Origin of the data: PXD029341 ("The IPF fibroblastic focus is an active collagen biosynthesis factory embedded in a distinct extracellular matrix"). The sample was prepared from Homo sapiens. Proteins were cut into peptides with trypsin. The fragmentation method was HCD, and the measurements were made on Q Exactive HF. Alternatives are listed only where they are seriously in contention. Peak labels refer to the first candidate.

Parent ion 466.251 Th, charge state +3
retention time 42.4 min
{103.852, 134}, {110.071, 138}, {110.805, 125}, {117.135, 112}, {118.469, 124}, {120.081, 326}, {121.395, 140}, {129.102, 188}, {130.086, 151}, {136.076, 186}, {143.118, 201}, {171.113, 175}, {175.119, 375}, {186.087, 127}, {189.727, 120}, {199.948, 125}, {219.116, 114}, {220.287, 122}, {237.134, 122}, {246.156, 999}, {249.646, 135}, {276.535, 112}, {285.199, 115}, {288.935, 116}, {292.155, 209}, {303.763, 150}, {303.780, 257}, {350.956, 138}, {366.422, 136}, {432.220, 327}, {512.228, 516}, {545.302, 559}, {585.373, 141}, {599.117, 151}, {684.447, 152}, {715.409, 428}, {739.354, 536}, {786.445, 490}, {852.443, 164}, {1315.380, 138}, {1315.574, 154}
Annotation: y1 175.119, y2 246.156, y4 432.220, y5 545.302, y7 715.409, y8 786.445, b2 237.134, b5 512.228, b8 739.354, b9 852.443, internal AV-CO 143.118, internal AV 171.113, imm(H) 110.071
Rank 1: HVGM[Oxidation]AVAGLLADAR
Posterior probability: 99%
PTMs: oxidation on M4 | Matched intensity: 54% | Protein's organism: Homo sapiens | Neutral mass: 1395.731 Da | Stretches of unproven order: H1-V2, G3-A5, A11-D12